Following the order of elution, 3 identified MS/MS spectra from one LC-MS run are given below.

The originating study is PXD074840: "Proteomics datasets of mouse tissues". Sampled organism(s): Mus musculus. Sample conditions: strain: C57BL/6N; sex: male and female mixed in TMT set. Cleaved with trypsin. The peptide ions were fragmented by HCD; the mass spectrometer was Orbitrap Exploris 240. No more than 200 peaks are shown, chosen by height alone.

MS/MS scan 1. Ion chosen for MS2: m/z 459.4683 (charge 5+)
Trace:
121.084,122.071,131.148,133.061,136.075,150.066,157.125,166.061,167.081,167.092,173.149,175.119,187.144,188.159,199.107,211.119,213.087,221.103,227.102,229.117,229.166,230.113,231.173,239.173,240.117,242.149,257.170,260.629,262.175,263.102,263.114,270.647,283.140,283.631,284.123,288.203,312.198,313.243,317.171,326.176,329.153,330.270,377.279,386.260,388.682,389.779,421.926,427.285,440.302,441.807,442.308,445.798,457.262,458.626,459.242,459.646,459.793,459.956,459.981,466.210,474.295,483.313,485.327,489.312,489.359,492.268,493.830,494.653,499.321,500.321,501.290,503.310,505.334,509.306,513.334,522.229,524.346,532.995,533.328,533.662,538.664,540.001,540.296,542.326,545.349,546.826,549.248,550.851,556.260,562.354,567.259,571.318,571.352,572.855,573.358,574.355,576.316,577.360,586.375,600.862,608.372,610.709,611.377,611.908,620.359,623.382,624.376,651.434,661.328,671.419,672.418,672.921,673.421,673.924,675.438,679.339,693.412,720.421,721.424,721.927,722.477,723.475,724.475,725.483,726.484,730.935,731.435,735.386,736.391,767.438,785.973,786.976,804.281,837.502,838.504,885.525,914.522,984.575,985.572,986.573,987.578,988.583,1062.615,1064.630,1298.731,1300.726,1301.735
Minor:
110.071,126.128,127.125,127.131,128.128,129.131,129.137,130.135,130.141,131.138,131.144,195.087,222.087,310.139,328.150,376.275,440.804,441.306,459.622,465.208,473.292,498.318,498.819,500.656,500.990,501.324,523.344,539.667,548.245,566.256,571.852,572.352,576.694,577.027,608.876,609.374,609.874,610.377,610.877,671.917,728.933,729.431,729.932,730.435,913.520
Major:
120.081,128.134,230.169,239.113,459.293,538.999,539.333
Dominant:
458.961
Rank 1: THPETLDK(+229.16)FDK(+229.16)FK(+229.16)
Chance of being right: 99%
Peak identities: 110.071 -> imm(H) | 120.081 -> imm(F) | 121.084 -> imm(F) M+1 | 126.128 -> tag reporter | 127.125 -> tag reporter | 127.131 -> tag reporter | 128.128 -> tag reporter | 128.134 -> tag reporter | 129.131 -> tag reporter | 129.137 -> tag reporter | 130.135 -> tag reporter | 130.141 -> tag reporter | 131.138 -> tag reporter | 131.144 -> tag reporter | 131.148 -> tag reporter | 199.107 -> int(PE-CO) | 211.119 -> a(2) | 221.103 -> b(2)-H2O | 227.102 -> int(PE) | 229.117 -> int(LD) | 230.169 -> tag ion | 231.173 -> tag ion M+1 | 239.113 -> b(2) | 240.117 -> b(2) M+1 | 262.175 -> y(2)++ | 263.102 -> int(FD) | 283.631 -> b(5)++ | 310.139 -> int(PET-H2O) | 328.150 -> int(PET) | 329.153 -> int(PET) M+1 | 376.275 -> y(1) | 377.279 -> y(1) M+1 | 388.682 -> b(7)-H2O++ | 440.804 -> y(3)++ | 441.306 -> y(3)++ M+1 | 441.807 -> y(3)++ M+2 | 442.308 -> y(3)++ M+3 | 465.208 -> b(4) | 466.210 -> b(4) M+1 | 473.292 -> int(DK(+229.16)) | 474.295 -> int(DK(+229.16)) M+1 | 489.312 -> y(4)-H2O++ | 498.318 -> y(4)++ | 498.819 -> y(4)++ M+1 | 499.321 -> y(4)++ M+2 | 500.656 -> y(6)+++ | 500.990 -> y(6)+++ M+1 | 501.324 -> y(6)+++ M+2 | 505.334 -> y(2)-H2O | 523.344 -> y(2) | 524.346 -> y(2) M+1 | 538.999 -> y(7)+++ | 539.333 -> y(7)+++ M+1 | 539.667 -> y(7)+++ M+2 | 540.001 -> y(7)+++ M+3 | 548.245 -> b(5)-H2O | 549.248 -> b(5)-H2O M+1 | 556.260 -> int(PETLD) | 566.256 -> b(5) | 567.259 -> b(5) M+1 | 571.852 -> y(5)++ | 572.352 -> y(5)++ M+1 | 572.855 -> y(5)++ M+2 | 573.358 -> y(5)++ M+3 | 576.316 -> b(8)++ | 576.694 -> y(8)+++ | 577.027 -> y(8)+++ M+1 | 577.360 -> y(8)+++ M+2 | 586.375 -> int(LDK(+229.16)) | 610.377 -> y(9)+++ | 610.709 -> y(9)+++ M+1 | 620.359 -> int(DK(+229.16)F) | 661.328 -> b(6)-H2O | 679.339 -> b(6) | 735.386 -> int(DK(+229.16)FD) | 736.391 -> int(DK(+229.16)FD) M+1 | 913.520 -> int(PETLDK(+229.16)) | 914.522 -> int(PETLDK(+229.16)) M+1

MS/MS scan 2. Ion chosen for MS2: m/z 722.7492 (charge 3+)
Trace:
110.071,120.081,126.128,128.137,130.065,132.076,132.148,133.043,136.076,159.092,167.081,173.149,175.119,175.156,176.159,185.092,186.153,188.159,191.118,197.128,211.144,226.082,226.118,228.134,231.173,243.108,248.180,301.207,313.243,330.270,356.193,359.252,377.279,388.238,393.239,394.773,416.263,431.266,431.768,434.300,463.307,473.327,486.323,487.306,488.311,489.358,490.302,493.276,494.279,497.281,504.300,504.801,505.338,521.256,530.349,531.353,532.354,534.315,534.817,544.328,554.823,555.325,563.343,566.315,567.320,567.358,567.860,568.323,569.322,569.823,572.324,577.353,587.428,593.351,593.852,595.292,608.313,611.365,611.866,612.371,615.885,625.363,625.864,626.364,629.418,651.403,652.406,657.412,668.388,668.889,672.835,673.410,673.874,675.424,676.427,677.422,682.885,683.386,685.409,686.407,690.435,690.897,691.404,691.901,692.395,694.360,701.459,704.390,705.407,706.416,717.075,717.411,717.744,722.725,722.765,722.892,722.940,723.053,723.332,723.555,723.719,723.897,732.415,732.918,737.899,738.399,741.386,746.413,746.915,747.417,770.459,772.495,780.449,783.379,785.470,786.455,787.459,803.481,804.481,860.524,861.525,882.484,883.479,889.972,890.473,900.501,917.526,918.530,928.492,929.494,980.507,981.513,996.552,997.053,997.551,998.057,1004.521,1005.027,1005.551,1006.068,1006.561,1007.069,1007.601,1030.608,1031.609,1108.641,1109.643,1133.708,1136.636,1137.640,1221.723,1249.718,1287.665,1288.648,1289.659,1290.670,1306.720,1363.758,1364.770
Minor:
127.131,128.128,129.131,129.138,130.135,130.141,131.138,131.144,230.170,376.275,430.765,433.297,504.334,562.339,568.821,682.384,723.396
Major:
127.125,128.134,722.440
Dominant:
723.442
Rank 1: (+229.16)-K(+229.16)GTDFQ(+0.98)LNQLEGK(+229.16)
Chance of being right: 99%
Peak identities: 120.081 -> imm(F) | 126.128 -> tag reporter | 127.125 -> tag reporter | 127.131 -> tag reporter | 128.128 -> tag reporter | 128.134 -> tag reporter | 128.137 -> tag reporter | 129.131 -> tag reporter | 129.138 -> tag reporter | 130.135 -> tag reporter | 130.141 -> tag reporter | 131.138 -> tag reporter | 131.144 -> tag reporter | 132.148 -> tag reporter M+1 | 228.134 -> int(LN) | 230.170 -> tag ion | 231.173 -> tag ion M+1 | 243.108 -> int(NQ) | 356.193 -> int(LNQ) | 359.252 -> y(1)-NH3 | 376.275 -> y(1) | 377.279 -> y(1) M+1 | 393.239 -> y(5)-H2O++ | 430.765 -> b(4)++ | 431.266 -> b(4)++ M+1 | 431.768 -> b(4)++ M+2 | 433.297 -> y(2) | 434.300 -> y(2) M+1 | 504.300 -> b(5)++ | 504.801 -> b(5)++ M+1 | 544.328 -> y(3)-H2O | 562.339 -> y(3) | 563.343 -> y(3) M+1 | 568.821 -> b(6)++ | 569.322 -> b(6)++ M+1 | 569.823 -> b(6)++ M+2 | 587.428 -> b(1) | 625.363 -> b(7)++ | 625.864 -> b(7)++ M+1 | 626.364 -> b(7)++ M+2 | 657.412 -> y(4)-H2O | 673.874 -> b(8)-NH3++ | 675.424 -> y(4) | 676.427 -> y(4) M+1 | 682.384 -> b(8)++ | 682.885 -> b(8)++ M+1 | 683.386 -> b(8)++ M+2 | 717.075 -> prec-NH3+++ | 717.411 -> prec-NH3+++ M+1 | 717.744 -> prec-NH3+++ M+2 | 737.899 -> b(9)-NH3++ | 738.399 -> b(9)-NH3++ M+1 | 746.413 -> b(9)++ | 746.915 -> b(9)++ M+1 | 747.417 -> b(9)++ M+2 | 785.470 -> y(5)-H2O | 786.455 -> y(5)-NH3 | 787.459 -> y(5)-NH3 M+1 | 803.481 -> y(5) | 804.481 -> y(5) M+1 | 860.524 -> b(4) | 861.525 -> b(4) M+1 | 900.501 -> y(6)-NH3 | 917.526 -> y(6) | 918.530 -> y(6) M+1 | 1007.601 -> b(5) | 1030.608 -> y(7) | 1031.609 -> y(7) M+1 | 1108.641 -> a(6) | 1109.643 -> a(6) M+1 | 1136.636 -> b(6) | 1137.640 -> b(6) M+1 | 1221.723 -> a(7) | 1249.718 -> b(7) | 1306.720 -> y(9) | 1363.758 -> b(8) | 1364.770 -> b(8) M+1

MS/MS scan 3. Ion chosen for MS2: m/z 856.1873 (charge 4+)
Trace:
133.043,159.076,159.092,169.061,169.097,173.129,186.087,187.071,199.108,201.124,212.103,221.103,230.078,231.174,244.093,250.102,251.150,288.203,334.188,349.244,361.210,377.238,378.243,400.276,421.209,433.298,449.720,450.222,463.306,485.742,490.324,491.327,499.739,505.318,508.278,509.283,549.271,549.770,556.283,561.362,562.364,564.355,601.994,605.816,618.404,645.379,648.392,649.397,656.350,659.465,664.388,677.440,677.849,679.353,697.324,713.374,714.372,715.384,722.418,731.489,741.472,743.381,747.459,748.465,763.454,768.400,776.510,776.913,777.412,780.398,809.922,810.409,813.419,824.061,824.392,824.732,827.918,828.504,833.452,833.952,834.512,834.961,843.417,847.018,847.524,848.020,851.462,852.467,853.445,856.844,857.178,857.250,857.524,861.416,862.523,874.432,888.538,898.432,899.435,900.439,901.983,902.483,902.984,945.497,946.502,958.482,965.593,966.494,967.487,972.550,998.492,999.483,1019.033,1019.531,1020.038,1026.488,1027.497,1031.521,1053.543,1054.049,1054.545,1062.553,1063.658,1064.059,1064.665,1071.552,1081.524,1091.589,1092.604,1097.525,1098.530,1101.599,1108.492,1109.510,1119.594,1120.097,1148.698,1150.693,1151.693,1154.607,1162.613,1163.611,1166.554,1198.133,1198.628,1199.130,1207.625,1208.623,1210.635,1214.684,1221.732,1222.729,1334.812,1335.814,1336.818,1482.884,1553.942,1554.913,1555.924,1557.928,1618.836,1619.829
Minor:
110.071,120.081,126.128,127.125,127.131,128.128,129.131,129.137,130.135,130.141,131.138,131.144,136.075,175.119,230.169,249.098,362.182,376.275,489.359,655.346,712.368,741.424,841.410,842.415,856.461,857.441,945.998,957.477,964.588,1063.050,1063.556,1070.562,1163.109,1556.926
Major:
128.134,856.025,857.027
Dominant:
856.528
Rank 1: (+229.16)-MFFGEGQASLSFSHLNK(+229.16)DDEGLYTLR isolated at M+1
Chance of being right: 99%
Peak identities: 110.071 -> imm(H) | 120.081 -> imm(F) | 126.128 -> tag reporter | 127.125 -> tag reporter | 127.131 -> tag reporter | 128.128 -> tag reporter | 128.134 -> tag reporter | 129.131 -> tag reporter | 129.137 -> tag reporter | 130.135 -> tag reporter | 130.141 -> tag reporter | 131.138 -> tag reporter | 131.144 -> tag reporter | 136.075 -> imm(Y) | 175.119 -> y(1) | 230.169 -> tag ion | 231.174 -> tag ion M+1 | 244.093 -> int(GEG) | 288.203 -> y(2) | 361.210 -> b(1) | 508.278 -> b(2) | 509.283 -> b(2) M+1 | 655.346 -> b(3) | 656.350 -> b(3) M+1 | 712.368 -> b(4) | 713.374 -> b(4) M+1 | 714.372 -> b(4) M+2 | 722.418 -> y(6) | 768.400 -> y(11)-NH3++ | 776.913 -> y(11)++ | 777.412 -> y(11)++ M+1 | 813.419 -> a(5) | 833.452 -> y(12)++ | 833.952 -> y(12)++ M+1 | 841.410 -> b(5) | 842.415 -> b(5) M+1 | 843.417 -> b(5) M+2 | 851.462 -> y(7) | 852.467 -> y(7) M+1 | 898.432 -> b(6) | 899.435 -> b(6) M+1 | 900.439 -> b(6) M+2 | 901.983 -> y(13)++ | 902.483 -> y(13)++ M+1 | 902.984 -> y(13)++ M+2 | 945.497 -> y(14)++ | 945.998 -> y(14)++ M+1 | 946.502 -> y(14)++ M+2 | 966.494 -> y(8) | 998.492 -> a(7) | 1019.033 -> y(15)++ | 1019.531 -> y(15)++ M+1 | 1020.038 -> y(15)++ M+2 | 1026.488 -> b(7) | 1027.497 -> b(7) M+1 | 1053.543 -> y(16)-H2O++ | 1054.049 -> y(16)-H2O++ M+1 | 1054.545 -> y(16)-H2O++ M+2 | 1062.553 -> y(16)++ | 1063.050 -> y(16)++ M+1 | 1063.556 -> y(16)++ M+2 | 1064.059 -> y(16)++ M+3 | 1081.524 -> y(9) | 1097.525 -> b(8) | 1098.530 -> b(8) M+1 | 1162.613 -> y(18)++ | 1163.109 -> y(18)++ M+1 | 1163.611 -> y(18)++ M+2 | 1166.554 -> b(9)-H2O | 1198.133 -> y(19)++ | 1198.628 -> y(19)++ M+1 | 1199.130 -> y(19)++ M+2